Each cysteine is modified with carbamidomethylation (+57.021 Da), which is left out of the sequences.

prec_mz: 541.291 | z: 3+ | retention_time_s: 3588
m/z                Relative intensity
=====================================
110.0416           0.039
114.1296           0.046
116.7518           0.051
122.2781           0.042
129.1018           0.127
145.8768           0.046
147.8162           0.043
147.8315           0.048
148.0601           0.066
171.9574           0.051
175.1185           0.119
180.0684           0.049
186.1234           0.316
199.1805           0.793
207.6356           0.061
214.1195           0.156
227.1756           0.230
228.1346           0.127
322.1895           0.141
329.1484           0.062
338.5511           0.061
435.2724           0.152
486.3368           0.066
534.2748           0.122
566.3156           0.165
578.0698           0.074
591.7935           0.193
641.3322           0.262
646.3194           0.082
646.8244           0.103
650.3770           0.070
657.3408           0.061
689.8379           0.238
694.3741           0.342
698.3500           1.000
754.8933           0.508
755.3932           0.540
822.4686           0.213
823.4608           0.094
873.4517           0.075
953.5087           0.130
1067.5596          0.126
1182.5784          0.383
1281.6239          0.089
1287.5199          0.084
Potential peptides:
- ILNVDNMKQMIFR [99%]
Modifications: none
Formula: C71H120N20O19S2
Share of listed intensity explained: 81%
Cleavages seen: 12 of 12
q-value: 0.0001
Protein match: TBC1 domain family member 15 (TBC1D15, Q8TC07)
Residues: 332-344
Stretches of unproven order: none
Peak annotations:
y1 175.12
int NV-CO 186.12
a2 199.18
int NV 214.12
b2 227.18
int LN 228.13
y2 322.19
int NVD 329.15
y3 435.27
y8++ 534.27
y4 566.32
y9++ 591.79
y10++ 641.33
y11-NH3++ 689.84
y5 694.37
y11++ 698.35
y12++ 754.89
y12++ iso1 755.39
y6 822.47
y7 953.51
y8 1067.56
y9 1182.58

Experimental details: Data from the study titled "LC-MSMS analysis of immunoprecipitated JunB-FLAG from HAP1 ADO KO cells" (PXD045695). Derived from Homo sapiens. Sample conditions: strain: HAP1; material: cells; genotype: ADO knockout, transfected with JUNB-FLAG plasmid; health: chronic myelogenous leukemia derived cell line; treatment: non-targeting control siRNA; dose: 25 nM siRNA; medium: IMDM; extract: JUNB-FLAG immunoprecipitation (Flag-Trap), Arg-C digest. The instrument was Orbitrap Eclipse, and the fragmentation method was HCD.